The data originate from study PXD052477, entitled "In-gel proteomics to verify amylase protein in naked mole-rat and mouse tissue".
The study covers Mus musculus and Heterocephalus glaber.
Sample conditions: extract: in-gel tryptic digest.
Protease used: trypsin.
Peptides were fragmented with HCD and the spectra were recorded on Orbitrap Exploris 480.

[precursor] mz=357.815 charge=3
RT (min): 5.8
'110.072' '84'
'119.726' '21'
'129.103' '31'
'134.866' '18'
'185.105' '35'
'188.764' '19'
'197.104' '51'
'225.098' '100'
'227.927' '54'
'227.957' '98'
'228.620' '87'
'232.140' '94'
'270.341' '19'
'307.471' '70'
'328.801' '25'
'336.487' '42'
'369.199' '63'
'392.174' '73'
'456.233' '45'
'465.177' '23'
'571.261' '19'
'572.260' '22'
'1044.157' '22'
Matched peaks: 232.140 y2 | 369.199 y3 | 185.105 y3^2 | 456.233 y4 | 228.620 y4^2 | 571.261 y5 | 225.098 b2 | 197.104 a2 | 110.072 imm. H
Candidate sequences:
  SHM(+15.99)EDSHGR (very high)
Modifications: oxidation on M3; Cleavages seen: 5 of 8; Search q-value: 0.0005